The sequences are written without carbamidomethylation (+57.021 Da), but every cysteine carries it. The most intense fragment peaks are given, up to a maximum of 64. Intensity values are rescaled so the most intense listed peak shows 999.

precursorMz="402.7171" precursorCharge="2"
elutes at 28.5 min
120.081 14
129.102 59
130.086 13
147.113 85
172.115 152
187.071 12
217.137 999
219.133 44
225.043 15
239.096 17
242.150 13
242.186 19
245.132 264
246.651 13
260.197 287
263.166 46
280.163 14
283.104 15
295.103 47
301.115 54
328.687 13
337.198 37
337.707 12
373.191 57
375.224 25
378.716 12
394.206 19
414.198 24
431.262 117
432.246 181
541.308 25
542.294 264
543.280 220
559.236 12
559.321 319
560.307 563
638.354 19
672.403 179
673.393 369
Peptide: MLQGN(deam)LK
P(correct): 99%
PTMs: deamidation on N5
Chemical formula: C34H61N9O11S
Error: -1.8 ppm
Observed mass: 803.420 Da
Order taken from the database: none
Explained peaks: 129.102 (y1-H2O); 130.086 (y1-NH3); 147.113 (y1); 217.137 (a2); 242.150 (LQ internal); 242.186 (y2-H2O); 245.132 (b2); 260.197 (y2); 301.115 (QGN(deam) internal); 328.687 (y6-NH3++); 337.198 (y6++); 373.191 (b3); 375.224 (y3); 394.206 (parent-NH3++); 414.198 (LQGN(deam) internal); 432.246 (y4); 543.280 (y5-NH3); 560.307 (y5); 673.393 (y6)

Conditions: The sample comes from Homo sapiens. Digestion protease: trypsin. Precursor fragmentation: HCD.